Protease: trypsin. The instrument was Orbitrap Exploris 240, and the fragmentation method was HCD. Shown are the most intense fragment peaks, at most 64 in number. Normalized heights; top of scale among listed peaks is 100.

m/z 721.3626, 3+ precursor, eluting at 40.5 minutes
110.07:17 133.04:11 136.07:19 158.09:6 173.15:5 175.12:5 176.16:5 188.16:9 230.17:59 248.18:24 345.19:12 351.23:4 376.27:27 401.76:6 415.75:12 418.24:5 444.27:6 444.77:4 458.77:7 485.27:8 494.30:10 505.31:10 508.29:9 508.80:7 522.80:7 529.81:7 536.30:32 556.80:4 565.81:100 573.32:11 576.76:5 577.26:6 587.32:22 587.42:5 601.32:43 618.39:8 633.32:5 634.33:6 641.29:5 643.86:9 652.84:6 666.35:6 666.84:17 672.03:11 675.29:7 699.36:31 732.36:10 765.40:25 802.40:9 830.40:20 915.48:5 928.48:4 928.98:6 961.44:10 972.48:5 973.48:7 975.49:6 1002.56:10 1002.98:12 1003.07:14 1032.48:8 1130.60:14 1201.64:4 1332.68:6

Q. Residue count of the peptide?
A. 12 residues long.

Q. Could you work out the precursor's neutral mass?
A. 2161.066 Da. Working: subtract the proton mass 1.00728 from the m/z, then multiply by 3.

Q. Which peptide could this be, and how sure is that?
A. [+229.1629]-K[+229.1629]NEGQDAMMYC[+57.0215]K[+229.1629], 0.99

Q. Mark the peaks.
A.
- Imm-C(cam), 133.04
- Imm-Y, 136.07
- tag ion, 230.17
- b2++, 351.23
- y1, 376.27
- b3++, 415.75
- b4++, 444.27
- b5++, 508.29
- y2, 536.30
- b6-H2O++, 556.80
- b6++, 565.81
- b1, 587.42
- b7++, 601.32
- b8++, 666.84
- y3, 699.36
- b9++, 732.36
- y4, 830.40
- y5, 961.44
- y6, 1032.48
- b6, 1130.60
- b7, 1201.64
- b8, 1332.68

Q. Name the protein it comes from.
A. Neuroplastin (Nptn, P97300), residues 248 to 259.

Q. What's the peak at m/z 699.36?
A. For m/z 699.36, the assignment is y3: the last 3 residues (YCK), charge 1+.

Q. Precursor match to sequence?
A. From the calculated m/z, 721.3719, an error of -12.9 ppm follows.